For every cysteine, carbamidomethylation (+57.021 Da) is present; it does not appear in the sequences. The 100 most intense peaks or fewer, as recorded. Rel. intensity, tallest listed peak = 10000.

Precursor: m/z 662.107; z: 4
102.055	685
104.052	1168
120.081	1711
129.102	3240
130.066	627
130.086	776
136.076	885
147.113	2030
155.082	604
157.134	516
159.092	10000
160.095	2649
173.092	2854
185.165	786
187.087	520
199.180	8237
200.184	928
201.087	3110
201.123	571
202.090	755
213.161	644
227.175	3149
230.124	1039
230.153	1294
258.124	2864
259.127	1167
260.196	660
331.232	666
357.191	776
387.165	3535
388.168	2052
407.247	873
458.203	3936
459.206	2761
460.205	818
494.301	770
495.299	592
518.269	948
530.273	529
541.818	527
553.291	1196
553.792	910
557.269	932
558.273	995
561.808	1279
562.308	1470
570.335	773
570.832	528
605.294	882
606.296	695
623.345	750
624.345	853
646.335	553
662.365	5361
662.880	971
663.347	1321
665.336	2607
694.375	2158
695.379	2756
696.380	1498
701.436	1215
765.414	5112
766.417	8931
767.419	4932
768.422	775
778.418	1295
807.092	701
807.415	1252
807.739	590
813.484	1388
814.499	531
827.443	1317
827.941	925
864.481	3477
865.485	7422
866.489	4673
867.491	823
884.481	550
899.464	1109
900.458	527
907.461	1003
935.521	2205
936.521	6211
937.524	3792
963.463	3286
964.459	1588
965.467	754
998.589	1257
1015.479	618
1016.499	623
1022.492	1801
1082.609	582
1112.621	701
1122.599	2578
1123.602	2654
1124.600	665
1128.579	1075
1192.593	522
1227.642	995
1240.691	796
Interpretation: LLTGERPEPTFLVTKPFNPDM(ox)VK
Reliability: 0.90
Modifications: oxidation on M21; Elemental formula: C121H193N29O35S; Explained intensity: 19%; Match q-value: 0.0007; Precursor neutral mass: 2644.399 Da; Residues the ladder does not order: T3-L12, T14-K15, P16-N18, P19-V22
Ion assignments: 147.113 -> y1 | 605.294 -> y5 | 963.463 -> y8 | 1192.593 -> y10 | 646.335 -> y11^2+ | 807.092 -> y21^3+ | 227.175 -> b2 | 129.102 -> y1-H2O | 130.086 -> y1-NH3 | 899.464 -> y8-CH4SO | 694.375 -> y12-NH3^2+ | 199.180 -> a2 | 102.055 -> immonium E | 104.052 -> immonium M | 120.081 -> immonium F | 200.184 -> a2 isotope | 606.296 -> y5 isotope | 964.459 -> y8 isotope | 965.467 -> y8 2nd isotope
Probably co-isolated: AEWAVAAEYAIK/2 at m/z 661.34, with 201.087 -> b2 | 260.196 -> y2 | 331.232 -> y3 | 387.165 -> b3 | 458.203 -> b4 | 494.301 -> y4 | 557.269 -> b5 | 765.414 -> y7 | 864.481 -> y8 | 935.521 -> y9

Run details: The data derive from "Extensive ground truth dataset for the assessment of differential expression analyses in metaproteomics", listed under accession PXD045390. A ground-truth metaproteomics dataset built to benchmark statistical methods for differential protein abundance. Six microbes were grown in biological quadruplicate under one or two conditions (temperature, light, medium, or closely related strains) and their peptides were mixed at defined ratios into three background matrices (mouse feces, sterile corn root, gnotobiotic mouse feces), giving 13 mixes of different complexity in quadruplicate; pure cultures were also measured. Digestion protease: trypsin. Fragmentation was carried out by HCD, with Orbitrap Exploris 480 as the instrument.